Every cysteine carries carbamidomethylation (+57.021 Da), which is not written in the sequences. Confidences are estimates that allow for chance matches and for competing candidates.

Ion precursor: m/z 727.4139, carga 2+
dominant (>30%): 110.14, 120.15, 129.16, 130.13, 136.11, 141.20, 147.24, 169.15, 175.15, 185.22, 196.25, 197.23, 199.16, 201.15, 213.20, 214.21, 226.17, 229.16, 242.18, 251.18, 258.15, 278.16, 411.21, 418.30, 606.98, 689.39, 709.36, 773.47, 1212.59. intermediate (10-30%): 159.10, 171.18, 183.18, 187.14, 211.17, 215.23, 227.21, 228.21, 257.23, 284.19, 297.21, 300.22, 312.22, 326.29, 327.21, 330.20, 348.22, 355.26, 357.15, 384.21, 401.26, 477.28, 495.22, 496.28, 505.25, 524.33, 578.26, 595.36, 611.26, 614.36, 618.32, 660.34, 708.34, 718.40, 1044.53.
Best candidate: QLPAGANLALMVQK [leaning] or LQPAGANLALMVQK [doubtful]
Observed mass: 1452.813 Da
Peak identities (first sequence):
- 214.21: a2
- 606.98: y12++
- 129.16: y1-H2O
- 147.24: y1
- 1212.59: y12
- 242.18: b2
- 689.39: y6
- 1044.53: y10
- 718.40: precursor-H2O++
- 505.25: y4
- 357.15: y3-NH3
- 257.23: y2-H2O
- 618.32: y5

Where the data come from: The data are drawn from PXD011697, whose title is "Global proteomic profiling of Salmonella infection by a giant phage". The sample under study is from Salmonella phage SPN3US. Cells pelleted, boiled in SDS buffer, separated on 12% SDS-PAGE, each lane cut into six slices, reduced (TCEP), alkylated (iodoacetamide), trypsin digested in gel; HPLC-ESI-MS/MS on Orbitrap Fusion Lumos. Recorded for this sample: material: cells; medium: M9CA medium with glucose. Digested with trypsin. Analysis was carried out on Orbitrap Fusion Lumos. The fragment scans are low resolution (about ±0.5 m/z).